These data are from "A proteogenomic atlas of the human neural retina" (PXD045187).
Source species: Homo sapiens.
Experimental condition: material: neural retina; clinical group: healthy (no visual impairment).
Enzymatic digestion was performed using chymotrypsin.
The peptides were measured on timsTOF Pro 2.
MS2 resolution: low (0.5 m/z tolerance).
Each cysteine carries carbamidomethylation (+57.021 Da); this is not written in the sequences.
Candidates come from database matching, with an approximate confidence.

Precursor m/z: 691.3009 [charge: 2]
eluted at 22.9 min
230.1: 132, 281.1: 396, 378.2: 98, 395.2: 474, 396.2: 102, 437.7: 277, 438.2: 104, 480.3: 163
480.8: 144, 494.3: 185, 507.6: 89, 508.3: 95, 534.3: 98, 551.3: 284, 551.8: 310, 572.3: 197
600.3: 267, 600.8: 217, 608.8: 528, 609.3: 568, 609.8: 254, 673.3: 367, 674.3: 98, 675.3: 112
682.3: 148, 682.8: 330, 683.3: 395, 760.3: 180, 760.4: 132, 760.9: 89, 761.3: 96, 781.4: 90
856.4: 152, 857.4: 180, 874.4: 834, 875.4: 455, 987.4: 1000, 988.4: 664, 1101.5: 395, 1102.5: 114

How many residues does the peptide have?
Residue count: 12.

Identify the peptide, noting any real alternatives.
- TGFHETSNINDF (0.99)

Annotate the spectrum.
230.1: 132 [none], 281.1: 396 [y2], 378.2: 98 [y3-NH3], 395.2: 474 [y3], 396.2: 102 [y3 isotope], 437.7: 277 [b8 2+], 438.2: 104 [none], 480.3: 163 [none]
480.8: 144 [none], 494.3: 185 [b9 2+], 507.6: 89 [none], 508.3: 95 [y4], 534.3: 98 [none], 551.3: 284 [b10 2+], 551.8: 310 [none], 572.3: 197 [b5]
600.3: 267 [none], 600.8: 217 [none], 608.8: 528 [b11 2+], 609.3: 568 [none], 609.8: 254 [none], 673.3: 367 [b6], 674.3: 98 [b6 isotope], 675.3: 112 [none]
682.3: 148 [prec-H2O 2+], 682.8: 330 [none], 683.3: 395 [none], 760.3: 180 [b7], 760.4: 132 [none], 760.9: 89 [none], 761.3: 96 [none], 781.4: 90 [none]
856.4: 152 [b8-H2O], 857.4: 180 [b8-NH3], 874.4: 834 [b8], 875.4: 455 [b8 isotope], 987.4: 1000 [b9], 988.4: 664 [b9 isotope], 1101.5: 395 [b10], 1102.5: 114 [b10 isotope]

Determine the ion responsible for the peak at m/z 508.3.
Assignment for m/z 508.3: y4, i.e. the last 4 residues (INDF), charge 1+.

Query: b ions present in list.
b5, b6, b7, b8, b9, b10 and b11.

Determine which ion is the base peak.
m/z 987.4 is assigned as b9, that is, the first 9 residues (TGFHETSNI), charge 1+.

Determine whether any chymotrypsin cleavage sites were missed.
Count: 1. Location: after F3.